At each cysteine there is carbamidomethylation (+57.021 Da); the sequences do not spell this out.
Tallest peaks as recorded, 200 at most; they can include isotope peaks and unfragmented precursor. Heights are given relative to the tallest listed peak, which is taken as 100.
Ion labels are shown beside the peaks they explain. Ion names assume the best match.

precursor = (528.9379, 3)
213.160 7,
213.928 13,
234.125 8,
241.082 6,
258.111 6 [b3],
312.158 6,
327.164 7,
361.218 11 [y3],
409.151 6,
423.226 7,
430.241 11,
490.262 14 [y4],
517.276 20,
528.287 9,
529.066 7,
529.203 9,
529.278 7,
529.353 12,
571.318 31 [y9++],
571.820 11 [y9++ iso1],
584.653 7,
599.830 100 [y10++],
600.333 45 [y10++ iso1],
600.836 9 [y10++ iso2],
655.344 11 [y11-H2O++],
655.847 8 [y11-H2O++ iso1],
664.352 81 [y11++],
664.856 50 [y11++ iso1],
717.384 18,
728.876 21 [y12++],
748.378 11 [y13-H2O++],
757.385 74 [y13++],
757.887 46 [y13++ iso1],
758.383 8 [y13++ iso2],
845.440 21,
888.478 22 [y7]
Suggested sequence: AGEEGPRPTK[Lactyl]ESVR
Confidence: 85%
PTMs: lactylation on K10; Molecular formula: C65H109N21O25; Calculated monoisotopic mass: 1583.7903 Da; Precursor mass error: +1.0 ppm; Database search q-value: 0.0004; Protein: Probable fibrosin-1 (FBRS, Q9HAH7); Position in protein: 289-302; Precursor neutral mass: 1583.792 Da

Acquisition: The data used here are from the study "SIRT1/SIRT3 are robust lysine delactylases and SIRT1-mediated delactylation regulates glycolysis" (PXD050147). The analysed material came from Homo sapiens. Experimental condition: strain: HepG2; material: cells; health: hepatoblastoma; genotype: SIRT1 knockout; extract: lysine lactylation peptide enrichment (pan anti-Kla). The sample was digested using trypsin. Acquisition details: instrument Q Exactive HF, fragmentation HCD.